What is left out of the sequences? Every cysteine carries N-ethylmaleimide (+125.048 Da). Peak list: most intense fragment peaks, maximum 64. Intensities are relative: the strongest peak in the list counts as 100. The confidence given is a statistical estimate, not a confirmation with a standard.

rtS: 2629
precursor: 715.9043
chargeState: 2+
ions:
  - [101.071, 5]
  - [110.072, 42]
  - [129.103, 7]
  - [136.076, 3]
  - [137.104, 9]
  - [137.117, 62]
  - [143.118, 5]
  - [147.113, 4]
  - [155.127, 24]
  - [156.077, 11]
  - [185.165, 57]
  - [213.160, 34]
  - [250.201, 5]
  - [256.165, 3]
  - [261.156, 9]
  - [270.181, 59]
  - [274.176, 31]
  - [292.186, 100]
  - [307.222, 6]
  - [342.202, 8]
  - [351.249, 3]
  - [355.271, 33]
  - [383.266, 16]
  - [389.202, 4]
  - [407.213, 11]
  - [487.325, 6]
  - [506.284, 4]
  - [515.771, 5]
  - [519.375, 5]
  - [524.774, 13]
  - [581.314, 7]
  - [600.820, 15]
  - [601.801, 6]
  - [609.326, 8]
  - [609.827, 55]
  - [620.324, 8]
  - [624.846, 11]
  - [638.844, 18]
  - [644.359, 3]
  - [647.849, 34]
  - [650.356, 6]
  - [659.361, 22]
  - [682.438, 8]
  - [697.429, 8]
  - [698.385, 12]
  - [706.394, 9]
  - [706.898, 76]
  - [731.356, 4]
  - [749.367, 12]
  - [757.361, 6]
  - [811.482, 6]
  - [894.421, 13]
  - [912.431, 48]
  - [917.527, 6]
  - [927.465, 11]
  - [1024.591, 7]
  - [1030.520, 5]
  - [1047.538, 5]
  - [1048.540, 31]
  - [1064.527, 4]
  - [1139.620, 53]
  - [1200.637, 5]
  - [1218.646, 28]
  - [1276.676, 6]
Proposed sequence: LVGLK(+8)YENVDHK(+8)
Certainty: firm, 99%
Mass error: +2.8 ppm
Share of listed intensity explained: 83%
From protein: Failed axon connections (fax, Q95RI5)
Taxon: Drosophila melanogaster
Observed mass: 1429.794 Da
Marked peaks: imm. H (110.072), imm. Y (136.076), y1-18 (137.117), y1 (155.127), a2 (185.165), b2 (213.160), internal LK(+8) (250.201), b3 (270.181), y2-18 (274.176), y2 (292.186), internal GLK(+8) (307.222), a4 (355.271), b4 (383.266), y3-18 (389.202), y3 (407.213), y4 (506.284), y8-18^2+ (515.771), b5 (519.375), y8^2+ (524.774), y9^2+ (581.314), y10-18^2+ (600.820), y10^2+ (609.827), y5 (620.324), b11^2+ (638.844), y11-18^2+ (650.356), y11^2+ (659.361), b6 (682.438), precursor-18^2+ (706.898), y6-18 (731.356), y6 (749.367), b7 (811.482), y7-18 (894.421), y7 (912.431), b9 (1024.591), y8-18 (1030.520), y8 (1048.540), b10 (1139.620), y10-18 (1200.637), y10 (1218.646), b11 (1276.676)

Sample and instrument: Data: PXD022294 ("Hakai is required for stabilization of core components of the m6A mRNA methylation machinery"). This one is from Drosophila melanogaster. Sample conditions: strain: S2R+; material: cells; silac mix: Hakai knockdown (heavy) vs lacZ control knockdown (light), forward. Cleavage enzyme: trypsin. The peptide ions were fragmented by HCD; the mass spectrometer was Q Exactive Plus.